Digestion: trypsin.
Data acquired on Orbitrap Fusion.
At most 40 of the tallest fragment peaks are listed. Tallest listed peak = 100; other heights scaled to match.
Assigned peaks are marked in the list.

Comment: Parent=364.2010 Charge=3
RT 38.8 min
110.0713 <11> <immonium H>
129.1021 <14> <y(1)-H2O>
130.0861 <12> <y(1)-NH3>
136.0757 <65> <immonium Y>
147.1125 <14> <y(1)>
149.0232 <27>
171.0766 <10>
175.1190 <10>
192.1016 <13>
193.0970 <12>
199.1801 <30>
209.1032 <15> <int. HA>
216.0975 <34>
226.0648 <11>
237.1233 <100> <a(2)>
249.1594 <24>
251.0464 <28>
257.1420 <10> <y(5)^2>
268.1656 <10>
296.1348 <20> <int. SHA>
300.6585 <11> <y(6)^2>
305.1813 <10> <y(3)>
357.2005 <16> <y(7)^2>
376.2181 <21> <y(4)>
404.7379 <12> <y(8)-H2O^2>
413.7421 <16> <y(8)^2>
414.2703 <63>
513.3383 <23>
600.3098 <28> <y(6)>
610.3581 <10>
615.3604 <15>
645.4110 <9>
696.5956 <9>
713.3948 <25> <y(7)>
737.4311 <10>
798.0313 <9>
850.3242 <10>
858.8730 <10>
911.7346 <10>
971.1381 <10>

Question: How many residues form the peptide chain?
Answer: The peptide has 10 residues.

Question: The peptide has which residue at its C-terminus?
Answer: Residue: lysine (K).

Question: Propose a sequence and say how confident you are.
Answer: TYLLSHAASK, probability 99%

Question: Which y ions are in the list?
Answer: y1, y3, y4, y5, y6, y7 and y8.

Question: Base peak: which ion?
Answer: What appears at m/z 237.1233 is a(2), namely the first 2 residues (TY), charge 1+, minus CO.

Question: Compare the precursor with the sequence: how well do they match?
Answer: The theoretical m/z is 364.2012, which gives an error of -0.6 ppm.

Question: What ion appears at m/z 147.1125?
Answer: m/z 147.1125: y(1), the last residue (K), charge 1+.